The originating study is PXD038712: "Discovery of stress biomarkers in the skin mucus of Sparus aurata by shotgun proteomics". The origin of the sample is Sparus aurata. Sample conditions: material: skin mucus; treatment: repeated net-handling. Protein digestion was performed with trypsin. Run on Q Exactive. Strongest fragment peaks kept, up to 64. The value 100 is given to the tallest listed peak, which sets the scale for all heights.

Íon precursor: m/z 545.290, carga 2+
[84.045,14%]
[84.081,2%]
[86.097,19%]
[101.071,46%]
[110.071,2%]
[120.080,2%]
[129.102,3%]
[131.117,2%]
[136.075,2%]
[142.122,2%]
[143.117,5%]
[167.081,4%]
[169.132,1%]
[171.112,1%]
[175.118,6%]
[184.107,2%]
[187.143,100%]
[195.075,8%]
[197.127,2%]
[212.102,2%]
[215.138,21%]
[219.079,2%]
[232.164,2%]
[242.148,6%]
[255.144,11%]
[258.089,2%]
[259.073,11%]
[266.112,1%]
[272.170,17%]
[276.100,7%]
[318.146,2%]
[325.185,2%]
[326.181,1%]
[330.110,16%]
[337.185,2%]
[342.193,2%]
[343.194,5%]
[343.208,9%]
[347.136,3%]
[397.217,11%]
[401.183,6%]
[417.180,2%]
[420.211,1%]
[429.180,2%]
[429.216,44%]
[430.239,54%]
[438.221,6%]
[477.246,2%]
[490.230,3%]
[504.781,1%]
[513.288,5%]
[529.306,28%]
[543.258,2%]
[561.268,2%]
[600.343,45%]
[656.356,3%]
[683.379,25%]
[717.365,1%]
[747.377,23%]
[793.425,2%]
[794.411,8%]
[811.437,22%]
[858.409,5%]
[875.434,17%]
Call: TLQM[Oxidation]AVSAPR (prob. 99%)
Calculated mass: 1088.5648 Da
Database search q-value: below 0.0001
Organism: Sparus aurata
Measured neutral mass: 1088.565 Da
Order taken from the database: T1-L2
What each peak is:
- 175.118: y1
- 272.170: y2
- 343.208: y3
- 430.239: y4
- 529.306: y5
- 600.343: y6
- 875.434: y8
- 438.221: y8++
- 215.138: b2
- 343.194: b3
- 490.230: b4
- 561.268: b5
- 255.144: y2-NH3
- 326.181: y3-NH3
- 683.379: y7-CH4SO
- 811.437: y8-CH4SO
- 858.409: y8-NH3
- 429.216: y8-H2O++
- 197.127: b2-H2O
- 325.185: b3-H2O
- 543.258: b5-H2O
- 187.143: a2
- 513.288: precursor-CH4SO++
- 143.117: AV-CO internal
- 171.112: AV internal
- 219.079: M[Oxidation]A internal
- 242.148: LQ internal
- 276.100: QM[Oxidation] internal
- 318.146: M[Oxidation]AV internal
- 347.136: QM[Oxidation]A internal
- 84.045: imm(Q-NH3)
- 86.097: imm(L/I)
- 101.071: imm(Q)